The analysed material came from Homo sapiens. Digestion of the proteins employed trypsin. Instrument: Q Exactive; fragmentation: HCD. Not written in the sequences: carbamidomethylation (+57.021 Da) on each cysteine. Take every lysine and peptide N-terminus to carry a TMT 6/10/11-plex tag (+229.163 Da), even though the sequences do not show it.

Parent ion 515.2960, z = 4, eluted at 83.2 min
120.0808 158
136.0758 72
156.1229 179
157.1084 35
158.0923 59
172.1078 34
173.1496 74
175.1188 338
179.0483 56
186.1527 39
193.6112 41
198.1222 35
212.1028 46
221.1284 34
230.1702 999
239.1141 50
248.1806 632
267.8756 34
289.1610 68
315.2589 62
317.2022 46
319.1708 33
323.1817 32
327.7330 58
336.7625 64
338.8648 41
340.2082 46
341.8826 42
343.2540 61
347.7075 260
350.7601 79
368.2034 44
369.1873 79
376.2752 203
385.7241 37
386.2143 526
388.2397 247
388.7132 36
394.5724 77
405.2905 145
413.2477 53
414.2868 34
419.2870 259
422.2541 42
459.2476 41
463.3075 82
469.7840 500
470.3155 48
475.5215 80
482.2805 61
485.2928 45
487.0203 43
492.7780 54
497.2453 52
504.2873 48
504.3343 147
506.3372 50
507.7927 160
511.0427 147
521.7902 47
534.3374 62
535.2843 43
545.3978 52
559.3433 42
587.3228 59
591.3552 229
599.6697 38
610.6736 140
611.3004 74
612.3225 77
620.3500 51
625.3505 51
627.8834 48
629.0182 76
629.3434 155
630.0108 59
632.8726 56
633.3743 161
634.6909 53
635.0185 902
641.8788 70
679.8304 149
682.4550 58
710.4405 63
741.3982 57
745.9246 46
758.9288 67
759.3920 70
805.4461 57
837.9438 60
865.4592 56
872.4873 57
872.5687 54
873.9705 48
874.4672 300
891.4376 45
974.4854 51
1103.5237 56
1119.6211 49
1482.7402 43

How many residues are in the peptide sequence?
Number of residues: 14.

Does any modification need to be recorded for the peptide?
Modifications to report: none.

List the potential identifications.
1) LKHTENTFSRPGGR (99%)

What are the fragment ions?
120.0808 [immonium F]; 157.1084 [y1-H2O]; 158.0923 [y1-NH3]; 175.1188 [y1]; 193.6112 [y4 2+]; 212.1028 [int(PGG)]; 230.1702 [whole tag]; 289.1610 [y3]; 315.2589 [a1]; 343.2540 [b1]; 350.7601 [b2 2+]; 368.2034 [y4-H2O]; 369.1873 [y4-NH3]; 386.2143 [y4]; 388.7132 [y7 2+]; 394.5724 [b6 3+]; 419.2870 [b3 2+]; 511.0427 [precursor-NH3 4+]; 534.3374 [b5 2+]; 591.3552 [b6 2+]; 611.3004 [y11 2+]; 612.3225 [y6-NH3]; 629.3434 [y6]; 632.8726 [b7-H2O 2+]; 641.8788 [b7 2+]; 679.8304 [y12 2+]; 758.9288 [b9 2+]; 759.3920 [y7-NH3]; 974.4854 [y9-NH3]; 1103.5237 [y10-NH3]